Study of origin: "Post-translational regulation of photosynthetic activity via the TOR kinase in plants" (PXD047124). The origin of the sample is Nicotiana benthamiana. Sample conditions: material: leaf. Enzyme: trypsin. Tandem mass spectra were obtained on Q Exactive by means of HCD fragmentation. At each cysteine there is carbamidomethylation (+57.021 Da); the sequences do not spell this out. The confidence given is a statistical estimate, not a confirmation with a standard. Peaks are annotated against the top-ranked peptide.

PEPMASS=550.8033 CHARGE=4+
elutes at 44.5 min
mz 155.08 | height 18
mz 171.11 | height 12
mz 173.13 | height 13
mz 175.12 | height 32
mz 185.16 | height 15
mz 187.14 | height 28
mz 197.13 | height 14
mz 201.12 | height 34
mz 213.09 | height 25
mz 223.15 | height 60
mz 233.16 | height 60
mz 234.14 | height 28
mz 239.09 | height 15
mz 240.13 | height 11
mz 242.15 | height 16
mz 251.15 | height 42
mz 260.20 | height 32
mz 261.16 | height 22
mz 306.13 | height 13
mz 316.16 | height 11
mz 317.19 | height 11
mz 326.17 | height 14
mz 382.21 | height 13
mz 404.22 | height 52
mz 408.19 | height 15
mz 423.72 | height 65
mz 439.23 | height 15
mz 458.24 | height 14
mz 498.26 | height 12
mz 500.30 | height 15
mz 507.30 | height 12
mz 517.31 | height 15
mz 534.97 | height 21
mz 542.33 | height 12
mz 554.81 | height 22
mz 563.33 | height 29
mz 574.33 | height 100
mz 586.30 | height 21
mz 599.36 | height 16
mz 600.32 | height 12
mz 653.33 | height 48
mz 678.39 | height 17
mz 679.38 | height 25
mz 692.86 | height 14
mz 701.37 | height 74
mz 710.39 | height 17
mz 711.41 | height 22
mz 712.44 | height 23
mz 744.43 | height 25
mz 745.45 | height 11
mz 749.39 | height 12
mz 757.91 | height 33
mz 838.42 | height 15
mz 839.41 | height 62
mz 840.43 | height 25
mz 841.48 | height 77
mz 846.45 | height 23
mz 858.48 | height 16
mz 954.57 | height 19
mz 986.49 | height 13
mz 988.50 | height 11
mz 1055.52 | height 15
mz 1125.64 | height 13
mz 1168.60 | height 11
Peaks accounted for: 574.33 (y6+); 404.22 (y4+); 175.12 (y1+); 563.33 (y12++); 744.43 (y8+); 554.81 (y12-NH3++); 586.30 (internal PAFAAQ); 858.48 (y9+); 242.15 (b3+); 439.23 (internal PGLNG); 517.31 (y5+); 458.24 (internal PAFAA); 1125.64 (y12+); 382.21 (internal PGLN); 316.16 (internal PAF); 317.19 (y3+)
Best match: AAVTPAFAAQFPGLNGLGLSAAR 0.90
PTMs: none
Explained intensity: 25%
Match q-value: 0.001
Measured neutral mass: 2199.184 Da
Order taken from the database: A1-V3, T4-F11, P12-L14, G16-L17